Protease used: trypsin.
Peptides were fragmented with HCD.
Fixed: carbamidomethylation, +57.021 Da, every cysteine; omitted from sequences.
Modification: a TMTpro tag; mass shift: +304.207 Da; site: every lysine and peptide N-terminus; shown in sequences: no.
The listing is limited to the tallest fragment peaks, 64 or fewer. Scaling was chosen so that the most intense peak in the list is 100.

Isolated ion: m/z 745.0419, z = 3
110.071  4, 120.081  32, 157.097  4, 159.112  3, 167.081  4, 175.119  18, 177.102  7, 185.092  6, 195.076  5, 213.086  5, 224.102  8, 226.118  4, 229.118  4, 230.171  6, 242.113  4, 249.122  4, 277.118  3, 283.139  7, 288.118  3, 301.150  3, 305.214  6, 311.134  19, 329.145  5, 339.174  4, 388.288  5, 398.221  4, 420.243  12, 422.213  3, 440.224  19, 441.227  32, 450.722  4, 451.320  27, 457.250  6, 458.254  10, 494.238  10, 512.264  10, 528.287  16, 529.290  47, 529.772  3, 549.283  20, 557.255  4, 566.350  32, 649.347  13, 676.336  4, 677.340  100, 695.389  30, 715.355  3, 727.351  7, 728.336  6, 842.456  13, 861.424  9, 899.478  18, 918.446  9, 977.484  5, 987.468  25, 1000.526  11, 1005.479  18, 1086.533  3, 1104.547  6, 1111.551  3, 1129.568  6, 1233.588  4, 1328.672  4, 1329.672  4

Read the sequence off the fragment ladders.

Precursor neutral mass is 2232.104 Da (m/z 745.0419, charge state 3+).

Reading from the C-terminal end, the y series starts at water plus a proton (19.018):
y1 451.320: +432.302 = K(+304.21)
y2 566.350: +115.030 = D
y3 695.389: +129.039 = E
y4 842.456: +147.067 = F
y5 899.478: +57.022 = G
y6 1000.526: +101.048 = T
y7 1129.568: +129.042 = E
Last y -> MH+ (whole peptide): 1103.54 = unidentified residues

b series (read from the N-terminus; start 1.007, a proton):
b1 420.243: +419.236 = D with the terminal +304.21
b2 549.283: +129.040 = E
b3 677.340: +128.057 = Q
b5 861.424: +184.084 = a gap that may be P + S (this step gives no order)
b6 918.446: +57.022 = G
b7 1005.479: +87.033 = S
b8 1104.547: +99.068 = V
b9 1233.588: +129.041 = E

Together the steps give DEQ<184.084>GSVETGFEDK, with each open stretch written as its mass.

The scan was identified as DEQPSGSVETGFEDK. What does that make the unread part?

184.084 = PS (calculated 184.085)
The peptide's calculated mass is 2232.104 Da.

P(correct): 99%
Identified fragments:
b(3): 677.340
y(2): 566.350
immonium F: 120.081
y(3): 695.389
y(1): 451.320
b(7)-H2O: 987.468
b(2): 549.283
b(7): 1005.479
y(5): 899.478
a(3): 649.347
y(4): 842.456
b(1): 420.243
y(6): 1000.526
b(5): 861.424
b(6): 918.446
PSG-H2O internal: 224.102
PS internal: 185.092
intact tag: 305.214
y(7): 1129.568
b(8): 1104.547
PSGS internal: 329.145
a(7): 977.484
b(9): 1233.588
PSGSVE internal: 557.255
PS-H2O internal: 167.081
PSG internal: 242.113
VE internal: 229.118
PS-CO internal: 157.097
QP internal: 226.118
FE-CO internal: 249.122
b(8)-H2O: 1086.533
FE internal: 277.118
y(7)-H2O: 1111.551
ETG internal: 288.118